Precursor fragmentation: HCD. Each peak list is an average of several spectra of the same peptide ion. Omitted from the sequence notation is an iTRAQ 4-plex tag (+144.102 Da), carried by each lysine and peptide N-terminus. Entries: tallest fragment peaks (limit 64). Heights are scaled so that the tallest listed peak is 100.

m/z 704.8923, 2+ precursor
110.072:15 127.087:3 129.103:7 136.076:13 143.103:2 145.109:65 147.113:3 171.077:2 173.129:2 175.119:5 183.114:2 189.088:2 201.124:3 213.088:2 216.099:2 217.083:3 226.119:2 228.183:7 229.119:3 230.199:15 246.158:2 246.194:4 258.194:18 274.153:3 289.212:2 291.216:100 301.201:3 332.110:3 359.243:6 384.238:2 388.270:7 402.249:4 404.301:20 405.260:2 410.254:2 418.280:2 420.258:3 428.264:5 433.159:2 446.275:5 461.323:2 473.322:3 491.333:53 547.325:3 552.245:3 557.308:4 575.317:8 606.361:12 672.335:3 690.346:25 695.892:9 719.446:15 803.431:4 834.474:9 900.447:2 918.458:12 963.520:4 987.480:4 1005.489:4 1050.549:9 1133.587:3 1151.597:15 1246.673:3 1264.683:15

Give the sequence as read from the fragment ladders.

Given a precursor m/z of 704.8923 and a charge of 2+, the neutral mass equals 1407.770 Da.

From a start of water plus a proton (19.018), the y ions read from the C-terminal end:
y1 291.216: +272.198 = K(+144.10)
y2 404.301: +113.085 = L/I
y3 491.333: +87.032 = S
y4 606.361: +115.028 = D
y5 719.446: +113.085 = L/I
y6 834.474: +115.028 = D
y7 963.520: +129.046 = E
y8 1050.549: +87.029 = S
y9 1151.597: +101.048 = T
Gap from the last y ion to MH+: 257.18 = L/I with the terminal +144.10

b series (read from the N-terminus; start 1.007, a proton):
b1 258.194: +257.187 = L/I with the terminal +144.10
b2 359.243: +101.049 = T
b3 446.275: +87.032 = S
b4 575.317: +129.042 = E
b5 690.346: +115.029 = D
b6 803.431: +113.085 = L/I
b7 918.458: +115.027 = D
b8 1005.489: +87.031 = S
Remaining mass between the last b ion and MH+ - H2O: 385.28 = a gap consistent with K(+144.10) + L/I

Spectrum assigned to LTSEDLDSIK (calc. 1407.770 Da). These steps cannot tell L from I.

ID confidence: 99%
Peaks accounted for:
  145.109 intact tag
  171.077 int TS-H2O
  173.129 int SI-CO
  183.114 int SI-H2O
  189.088 int TS
  201.124 int SI
  217.083 int SE
  229.119 int DL
  230.199 a1
  258.194 b1
  291.216 y1
  332.110 int SED
  359.243 b2
  404.301 y2
  418.280 a3
  428.264 b3-H2O
  433.159 int TSED
  446.275 b3
  473.322 y3-H2O
  491.333 y3
  547.325 a4
  557.308 b4-H2O
  575.317 b4
  606.361 y4
  672.335 b5-H2O
  690.346 b5
  695.892 precursor-H2O 2+
  719.446 y5
  803.431 b6
  834.474 y6
  900.447 b7-H2O
  918.458 b7
  963.520 y7
  987.480 b8-H2O
  1005.489 b8
  1050.549 y8
  1133.587 y9-H2O
  1151.597 y9